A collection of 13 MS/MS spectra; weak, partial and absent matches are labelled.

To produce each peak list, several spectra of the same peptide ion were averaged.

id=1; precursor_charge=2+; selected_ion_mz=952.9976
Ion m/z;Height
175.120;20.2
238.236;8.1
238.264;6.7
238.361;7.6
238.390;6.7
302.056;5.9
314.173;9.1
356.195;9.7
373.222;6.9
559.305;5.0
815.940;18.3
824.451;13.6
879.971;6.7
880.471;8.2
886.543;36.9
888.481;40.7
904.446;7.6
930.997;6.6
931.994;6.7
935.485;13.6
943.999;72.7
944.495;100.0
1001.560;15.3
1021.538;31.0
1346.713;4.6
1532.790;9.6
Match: EQPGGAAHRPVFVWPTR (good, 90%)
Formula: C87H129N27O22
Fragment matches:
p-NH3++: 944.495
p-H2O++: 943.999
y16++: 888.481
y1: 175.120
y15-NH3++: 815.940
y8: 1001.560
y15++: 824.451
y3-NH3: 356.195
b14: 1532.790
y16-NH3++ 13C: 880.471
b9: 904.446
y3: 373.222
y16-NH3++: 879.971
y4: 559.305
b13: 1346.713

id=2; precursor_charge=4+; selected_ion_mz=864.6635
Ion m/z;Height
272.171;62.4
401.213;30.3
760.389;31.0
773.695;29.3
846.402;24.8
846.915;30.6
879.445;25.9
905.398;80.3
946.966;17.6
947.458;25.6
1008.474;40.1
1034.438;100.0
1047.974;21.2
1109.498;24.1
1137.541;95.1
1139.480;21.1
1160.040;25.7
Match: DVRPPAGWEEPGASNNSGDNGSPKAPRPVDEPR (good, 90%)
Formula: C145H223N47O52
Fragment matches:
b10: 1137.541
y2: 272.171
b9: 1008.474
y14++: 760.389
y16++ 13C: 846.915
y3: 401.213
y23+++: 773.695
b8: 879.445
y23++: 1160.040
y18++ 13C: 947.458
y16++: 846.402
y18++: 946.966

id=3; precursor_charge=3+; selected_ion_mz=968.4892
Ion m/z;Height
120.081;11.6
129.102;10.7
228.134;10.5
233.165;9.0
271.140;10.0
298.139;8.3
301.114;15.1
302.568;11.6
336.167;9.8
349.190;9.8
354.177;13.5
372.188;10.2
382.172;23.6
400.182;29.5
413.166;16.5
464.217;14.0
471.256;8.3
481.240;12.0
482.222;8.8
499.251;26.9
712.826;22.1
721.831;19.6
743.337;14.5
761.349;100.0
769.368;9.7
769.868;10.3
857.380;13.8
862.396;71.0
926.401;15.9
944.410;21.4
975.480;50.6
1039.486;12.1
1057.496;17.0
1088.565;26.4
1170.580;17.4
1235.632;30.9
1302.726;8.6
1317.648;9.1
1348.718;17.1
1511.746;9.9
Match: ENGVVPEKC(+57.02)DLNSILFLLTPAEDMAK (good, 90%)
Formula: C127H207N31O42S2
Fragment matches:
y7: 761.349
y8: 862.396
y9: 975.480
y11: 1235.632
b4: 400.182
b5: 499.251
y10: 1088.565
b4-H2O: 382.172
b13-H2O++: 712.826
b13++: 721.831
y12: 1348.718
int PAED: 413.166
b3: 301.114
y7-H2O: 743.337
y4: 464.217
b5-H2O: 481.240
immonium F: 120.081
y1-H2O: 129.102
int LN: 228.134
b14-H2O++ 13C: 769.868
a4: 372.188
int NGV: 271.140
y3: 349.190
b14-H2O++: 769.368
b5-NH3: 482.222
a5: 471.256
int PAE: 298.139

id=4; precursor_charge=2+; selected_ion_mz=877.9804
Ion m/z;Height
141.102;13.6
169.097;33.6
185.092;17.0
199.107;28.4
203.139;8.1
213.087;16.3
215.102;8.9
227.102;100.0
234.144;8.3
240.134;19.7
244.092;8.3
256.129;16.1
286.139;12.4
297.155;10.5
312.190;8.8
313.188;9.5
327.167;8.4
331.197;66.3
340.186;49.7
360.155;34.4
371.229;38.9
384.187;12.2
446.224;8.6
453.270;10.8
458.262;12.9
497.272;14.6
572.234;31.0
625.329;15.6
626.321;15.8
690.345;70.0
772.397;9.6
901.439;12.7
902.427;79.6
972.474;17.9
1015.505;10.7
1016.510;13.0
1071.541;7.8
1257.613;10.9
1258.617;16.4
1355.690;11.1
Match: ENVTSIIGN(+0.98)GVVLSPAAL (tentative, 60%) / none of these (tentative, 40%)
Fragment matches:
y4: 371.229
b6-H2O: 626.321
y5: 458.262
b2: 244.092
y2: 203.139

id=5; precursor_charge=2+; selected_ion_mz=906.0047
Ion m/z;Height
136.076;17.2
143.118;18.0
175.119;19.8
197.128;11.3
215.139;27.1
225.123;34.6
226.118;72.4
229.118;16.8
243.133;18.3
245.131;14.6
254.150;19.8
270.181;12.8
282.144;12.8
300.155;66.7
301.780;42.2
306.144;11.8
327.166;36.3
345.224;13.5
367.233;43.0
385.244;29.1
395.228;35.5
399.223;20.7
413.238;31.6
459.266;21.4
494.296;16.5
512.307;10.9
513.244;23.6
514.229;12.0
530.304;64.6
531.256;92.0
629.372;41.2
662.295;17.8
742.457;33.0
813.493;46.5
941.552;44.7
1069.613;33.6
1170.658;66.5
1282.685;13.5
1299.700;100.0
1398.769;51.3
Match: ELGLVETQQALVANGLR (firm, 99%)
Formula: C78H135N23O26
Fragment matches:
y12: 1299.700
b3: 300.155
y11: 1170.658
y5: 530.304
y13: 1398.769
y8: 813.493
y9: 941.552
y6: 629.372
b4-H2O: 395.228
b2-H2O: 225.123
y10: 1069.613
y7: 742.457
b4: 413.238
a4: 385.244
a2: 215.139
y4: 459.266
int GLVE: 399.223
y1: 175.119
b2: 243.133
int VE: 229.118
b5-H2O: 494.296
y3: 345.224
y12-NH3: 1282.685
b3-H2O: 282.144
int GLV: 270.181
b5: 512.307

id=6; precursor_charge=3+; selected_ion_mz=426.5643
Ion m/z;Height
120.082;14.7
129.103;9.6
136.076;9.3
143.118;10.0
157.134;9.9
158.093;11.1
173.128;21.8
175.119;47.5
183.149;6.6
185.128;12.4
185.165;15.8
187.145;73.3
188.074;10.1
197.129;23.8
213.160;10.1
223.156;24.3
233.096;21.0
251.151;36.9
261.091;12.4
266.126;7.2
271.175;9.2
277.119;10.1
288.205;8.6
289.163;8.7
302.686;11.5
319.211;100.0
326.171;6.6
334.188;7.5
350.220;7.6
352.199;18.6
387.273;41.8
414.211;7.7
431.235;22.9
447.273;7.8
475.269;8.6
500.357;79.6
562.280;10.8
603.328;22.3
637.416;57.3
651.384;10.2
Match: E(-18.01)ILHQLMQQR (firm, 99%)
Formula: C55H92N18O15S
Fragment matches:
y1: 175.119
a2: 197.129
y3: 431.235
b5: 603.328
y1-NH3: 158.093
y4: 562.280
b4: 475.269
a4: 447.273
y3-NH3: 414.211

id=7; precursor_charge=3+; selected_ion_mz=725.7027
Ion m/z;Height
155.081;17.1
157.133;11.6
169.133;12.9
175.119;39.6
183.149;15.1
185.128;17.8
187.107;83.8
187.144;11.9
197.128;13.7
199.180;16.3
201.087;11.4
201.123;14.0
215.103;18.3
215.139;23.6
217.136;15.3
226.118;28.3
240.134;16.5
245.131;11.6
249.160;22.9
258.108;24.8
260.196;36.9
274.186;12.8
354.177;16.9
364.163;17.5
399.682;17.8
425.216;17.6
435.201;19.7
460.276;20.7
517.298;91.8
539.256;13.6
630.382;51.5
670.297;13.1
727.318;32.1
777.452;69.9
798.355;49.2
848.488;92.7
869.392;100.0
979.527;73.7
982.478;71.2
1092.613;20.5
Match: DVPGAGAAGGMGAALMAFLGAELK (good, 90%)
Formula: C95H155N25O29S2
Fragment matches:
y8: 848.488
y5: 517.298
a2: 187.107
y9: 979.527
y7: 777.452
y6: 630.382
y2: 260.196
int PGA: 226.118
int GAE: 258.108
y4: 460.276
y10: 1092.613
b2: 215.103
int AL: 185.128
int PGAGAA: 425.216
int PG: 155.081
int PGAGA: 354.177
int LM-CO: 217.136
int VP: 197.128
int VP-CO: 169.133
int LM: 245.131
int AL-CO: 157.133
int AE: 201.087

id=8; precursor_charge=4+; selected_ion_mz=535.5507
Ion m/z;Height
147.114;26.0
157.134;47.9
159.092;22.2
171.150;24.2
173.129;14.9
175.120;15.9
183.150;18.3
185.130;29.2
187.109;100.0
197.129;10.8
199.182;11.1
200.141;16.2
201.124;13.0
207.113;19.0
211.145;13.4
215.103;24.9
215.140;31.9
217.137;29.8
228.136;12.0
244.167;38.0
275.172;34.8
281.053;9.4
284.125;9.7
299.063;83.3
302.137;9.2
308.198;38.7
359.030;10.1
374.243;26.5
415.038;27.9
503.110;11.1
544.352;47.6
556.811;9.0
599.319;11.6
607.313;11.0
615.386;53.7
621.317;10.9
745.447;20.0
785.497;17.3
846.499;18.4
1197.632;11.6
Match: DVSFDLHKGEILGIAGLVGAK (firm, 99%)
Formula: C97H159N25O29
Fragment matches:
a2: 187.109
y7: 615.386
int IA-CO: 157.134
y6: 544.352
y7++: 308.198
y5++: 244.167
y3: 275.172
int IA: 185.130
y4: 374.243
y1: 147.114
b2: 215.103
y9: 785.497
y2-H2O: 200.141
y2-NH3: 201.124
int VGA: 228.136
b11++: 621.317
b3-H2O: 284.125
b3: 302.137

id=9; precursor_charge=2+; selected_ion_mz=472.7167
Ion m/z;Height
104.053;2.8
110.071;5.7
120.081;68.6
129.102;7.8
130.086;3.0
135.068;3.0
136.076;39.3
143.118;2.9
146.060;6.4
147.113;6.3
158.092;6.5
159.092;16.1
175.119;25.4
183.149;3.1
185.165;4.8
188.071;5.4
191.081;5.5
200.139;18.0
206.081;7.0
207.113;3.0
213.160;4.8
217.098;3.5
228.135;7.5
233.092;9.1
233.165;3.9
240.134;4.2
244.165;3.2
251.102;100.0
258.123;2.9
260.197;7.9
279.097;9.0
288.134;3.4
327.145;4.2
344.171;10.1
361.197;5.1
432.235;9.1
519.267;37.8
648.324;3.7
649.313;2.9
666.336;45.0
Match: DYFSAWR (firm, 99%)
Formula: C45H57N11O12
Fragment matches:
a2: 251.102
immonium F: 120.081
y5: 666.336
immonium Y: 136.076
y4: 519.267
y1: 175.119
immonium W: 159.092
y2-NH3: 344.171
y3: 432.235
b2: 279.097
y1-NH3: 158.092
y2: 361.197
y5-H2O: 648.324
y5-NH3: 649.313
int AW: 258.123

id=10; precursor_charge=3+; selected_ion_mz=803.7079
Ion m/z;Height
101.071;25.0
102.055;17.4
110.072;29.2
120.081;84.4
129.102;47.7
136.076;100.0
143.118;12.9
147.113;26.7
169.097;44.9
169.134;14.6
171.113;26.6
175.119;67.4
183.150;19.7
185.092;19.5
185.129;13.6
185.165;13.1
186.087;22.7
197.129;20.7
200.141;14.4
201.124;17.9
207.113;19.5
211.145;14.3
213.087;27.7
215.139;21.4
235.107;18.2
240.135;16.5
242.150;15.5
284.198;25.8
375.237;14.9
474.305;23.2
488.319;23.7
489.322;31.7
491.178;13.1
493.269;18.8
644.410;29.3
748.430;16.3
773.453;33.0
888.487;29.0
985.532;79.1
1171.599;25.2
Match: EKPDYDDN(+0.98)LFGEPDEGIVISR (good, 90%)
Formula: C105H157N25O40
Fragment matches:
immonium Y: 136.076
immonium F: 120.081
y9: 985.532
y1: 175.119
b3-H2O++: 169.097
y7: 773.453
y6: 644.410
y8: 888.487
int PD: 213.087
int GI: 171.113
y11: 1171.599
y4: 474.305
int PD-CO: 185.092
y9++: 493.269
int IS: 201.124
a1: 102.055
b2-H2O: 240.135
y3: 375.237
int PDYD: 491.178
int GI-CO: 143.118

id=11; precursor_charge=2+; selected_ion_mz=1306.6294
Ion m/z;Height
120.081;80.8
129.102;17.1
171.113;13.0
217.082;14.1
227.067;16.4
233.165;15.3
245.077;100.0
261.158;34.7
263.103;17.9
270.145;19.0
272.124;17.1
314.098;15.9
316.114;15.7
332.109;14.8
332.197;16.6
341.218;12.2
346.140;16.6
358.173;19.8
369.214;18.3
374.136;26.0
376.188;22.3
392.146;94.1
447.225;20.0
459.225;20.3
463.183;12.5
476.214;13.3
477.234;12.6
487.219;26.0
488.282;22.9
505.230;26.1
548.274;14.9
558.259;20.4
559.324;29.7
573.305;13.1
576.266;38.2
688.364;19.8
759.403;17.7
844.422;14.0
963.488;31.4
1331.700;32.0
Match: EDFLAVDESFQPTAVGFAEALNNK (good, 90%)
Formula: C117H174N28O40
Fragment matches:
b2: 245.077
b3: 392.146
immonium F: 120.081
b5: 576.266
y2: 261.158
y13: 1331.700
y9: 963.488
y5: 559.324
b4: 505.230
b3-H2O: 374.136
b4-H2O: 487.219
y4: 488.282
int DFL: 376.188
b5-H2O: 558.259
int DFLA: 447.225
y3-NH3: 358.173
y6: 688.364
int PTA: 270.145
int PTAV: 369.214
int DF: 263.103
y7: 759.403
y1-H2O: 129.102
int AEA: 272.124
int FLA: 332.197
b2-H2O: 227.067
int DES-H2O: 314.098
a5: 548.274
int DES: 332.109
a2: 217.082
int PTAVGF: 573.305
int AV: 171.113
a4: 477.234

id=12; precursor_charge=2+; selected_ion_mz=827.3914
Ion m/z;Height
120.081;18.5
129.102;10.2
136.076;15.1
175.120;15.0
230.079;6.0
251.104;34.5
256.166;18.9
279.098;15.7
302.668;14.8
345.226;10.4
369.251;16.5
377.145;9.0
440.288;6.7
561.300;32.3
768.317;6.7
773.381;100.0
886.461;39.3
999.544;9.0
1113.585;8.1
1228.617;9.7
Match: DYFDNLLPDSEGIR (firm, 99%)
Formula: C73H108N18O26
Fragment matches:
y7: 773.381
y8: 886.461
a2: 251.104
y5: 561.300
immonium F: 120.081
b2: 279.098
immonium Y: 136.076
y1: 175.120
y3: 345.226
y11: 1228.617
int FDN: 377.145
y9: 999.544
y10: 1113.585
b6: 768.317
int DN: 230.079

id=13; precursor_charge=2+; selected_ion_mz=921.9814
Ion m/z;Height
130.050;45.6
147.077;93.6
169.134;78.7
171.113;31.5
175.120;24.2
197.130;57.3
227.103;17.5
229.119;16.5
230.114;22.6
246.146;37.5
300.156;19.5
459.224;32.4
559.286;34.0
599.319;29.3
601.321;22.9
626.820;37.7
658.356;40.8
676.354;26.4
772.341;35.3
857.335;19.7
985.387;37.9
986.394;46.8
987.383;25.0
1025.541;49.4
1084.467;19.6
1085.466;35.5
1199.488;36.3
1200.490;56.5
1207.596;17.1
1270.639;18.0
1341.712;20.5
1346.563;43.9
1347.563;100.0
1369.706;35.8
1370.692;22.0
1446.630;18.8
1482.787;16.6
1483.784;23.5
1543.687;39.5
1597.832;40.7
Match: DSSLRVPNGVSGTVIDVQ (good, 90%)
Formula: C77H131N23O29
Fragment matches:
y1: 147.077
b10: 1025.541
y1-NH3: 130.050
b6: 658.356
b16: 1597.832
b13-H2O++: 626.820
y2: 246.146
b14: 1369.706
b5: 559.286
b14-H2O++: 676.354
b15 13C: 1483.784
b14 13C: 1370.692
a14: 1341.712
b13: 1270.639
b15: 1482.787
y2-NH3: 229.119

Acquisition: The sample under study is from Escherichia coli. Peptide fragmentation: HCD.